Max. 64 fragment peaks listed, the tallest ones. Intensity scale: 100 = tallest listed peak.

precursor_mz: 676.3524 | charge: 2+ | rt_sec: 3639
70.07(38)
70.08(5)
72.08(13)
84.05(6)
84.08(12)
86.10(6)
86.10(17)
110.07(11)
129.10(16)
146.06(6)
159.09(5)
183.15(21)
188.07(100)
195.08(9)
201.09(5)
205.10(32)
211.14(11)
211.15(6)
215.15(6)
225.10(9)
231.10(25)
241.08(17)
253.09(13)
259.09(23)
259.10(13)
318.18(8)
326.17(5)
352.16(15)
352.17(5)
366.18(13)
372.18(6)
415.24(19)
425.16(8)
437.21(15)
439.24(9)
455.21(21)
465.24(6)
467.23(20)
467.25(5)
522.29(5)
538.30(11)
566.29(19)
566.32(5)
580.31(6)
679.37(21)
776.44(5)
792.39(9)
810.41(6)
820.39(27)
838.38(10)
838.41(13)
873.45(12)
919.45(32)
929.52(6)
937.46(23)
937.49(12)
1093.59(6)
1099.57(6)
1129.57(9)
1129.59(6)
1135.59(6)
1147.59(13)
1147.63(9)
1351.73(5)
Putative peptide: EELTIDHVPIW, almost certain, 99%
Formula: C63H94N14O19
Monoisotopic mass: 1350.6820 Da
Precursor error: +6.1 ppm
Bond coverage: 6 of 10
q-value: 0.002
Precursor neutral mass: 1350.690 Da
What each peak is:
- P immonium, 70.07
- y1, 205.10
- b8-H2O, 919.45
- b7-H2O, 820.39
- a2, 231.10
- b2, 259.09
- b8, 937.46
- b4-H2O, 455.21
- internal PI-CO, 183.15
- y3, 415.24
- b2-H2O, 241.08
- internal DHV, 352.16
- b7, 838.41
- internal IDH, 366.18
- internal DH, 253.09
- V immonium, 72.08
- b10, 1147.59
- y9-H2O^2+, 538.30
- H immonium, 110.07
- internal PI, 211.14
- internal DH-CO, 225.10
- y2, 318.18
- b3, 372.18
- internal IDHV, 465.24
- b10-H2O, 1129.59
- y9, 1093.59
- L/I immonium, 86.10

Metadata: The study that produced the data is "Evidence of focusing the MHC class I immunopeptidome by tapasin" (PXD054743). The sample under study is from Homo sapiens. The experiment did not involve protease digestion of the sample. The data come from TripleTOF 5600.